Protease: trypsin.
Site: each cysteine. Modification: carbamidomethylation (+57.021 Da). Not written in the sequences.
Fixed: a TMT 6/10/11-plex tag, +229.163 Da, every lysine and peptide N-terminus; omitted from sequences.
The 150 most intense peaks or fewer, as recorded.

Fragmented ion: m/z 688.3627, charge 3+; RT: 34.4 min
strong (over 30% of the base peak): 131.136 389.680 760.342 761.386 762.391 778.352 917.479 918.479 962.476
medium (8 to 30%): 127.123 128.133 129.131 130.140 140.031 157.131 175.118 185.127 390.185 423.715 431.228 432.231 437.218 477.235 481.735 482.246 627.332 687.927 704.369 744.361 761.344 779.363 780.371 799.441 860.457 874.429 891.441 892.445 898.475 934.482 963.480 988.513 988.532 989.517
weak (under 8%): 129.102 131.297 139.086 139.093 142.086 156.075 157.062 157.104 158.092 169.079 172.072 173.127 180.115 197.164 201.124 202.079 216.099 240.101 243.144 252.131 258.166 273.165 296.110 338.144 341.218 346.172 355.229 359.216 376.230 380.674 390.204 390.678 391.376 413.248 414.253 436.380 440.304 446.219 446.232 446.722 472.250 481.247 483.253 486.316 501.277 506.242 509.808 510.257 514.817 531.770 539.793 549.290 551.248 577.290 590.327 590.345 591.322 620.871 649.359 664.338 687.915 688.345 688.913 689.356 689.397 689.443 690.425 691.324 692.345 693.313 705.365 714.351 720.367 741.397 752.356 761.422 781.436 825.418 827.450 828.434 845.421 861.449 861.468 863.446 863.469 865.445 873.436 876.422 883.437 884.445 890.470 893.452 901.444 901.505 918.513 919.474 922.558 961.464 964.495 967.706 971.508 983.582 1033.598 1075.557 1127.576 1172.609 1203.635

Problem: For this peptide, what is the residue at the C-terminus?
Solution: Arginine [R].

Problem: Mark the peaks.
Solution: 175.118 (y1 +R), 390.204 (y4 +GAS), 477.235 (y5 +S), 590.327 (y6 +L), 704.369 (y8 +GG), 761.386 (y9 +G), 860.457 (y10 +V), 917.479 (y11 +G), 988.513 (y12 +A), 359.216 (b1 +E), 506.242 (b2 +M(ox)), 577.290 (b3 +A), 691.324 (b4 +N), 778.352 (b5 +S), 891.441 (b6 +I), 962.476 (b7 +A), 1075.557 (b8 +L), 1203.635 (b10 +AG), 158.092 (y1-17), 744.361 (y9-17), 627.332 (b4-64), 760.342 (b5-18), 873.436 (b6-18), 874.429 (b6-17), 898.475 (b7-64), 549.290 (a3), 863.446 (a6), 934.482 (a7), 172.072 (internal GGG), 173.127 (internal SI-28), 185.127 (internal IA), 201.124 (internal SI), 216.099 (internal SGA), 341.218 (internal LAGV), 127.123 (tag reporter), 128.133 (tag reporter), 129.131 (tag reporter), 130.140 (tag reporter), 131.136 (tag reporter), 761.344 (b5-18 13C), 762.391 (y9 13C), 779.363 (b5 13C), 780.371 (b5 13C2), 861.468 (y10 13C), 892.445 (b6 13C), 893.452 (b6 13C2), 918.479 (y11 13C), 919.474 (y11 13C2), 963.480 (b7 13C), 989.517 (y12 13C)

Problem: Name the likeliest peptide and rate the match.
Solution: EM(ox)ANSIALAGVGGGLSGASR
Estimated confidence: 0.99
Alternatives: -

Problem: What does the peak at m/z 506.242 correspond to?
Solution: Peak m/z 506.242 -> b2: the first 2 residues (EM), charge 1+.

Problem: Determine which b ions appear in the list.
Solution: b1, b2, b3, b4, b5, b6, b7, b8 and b10.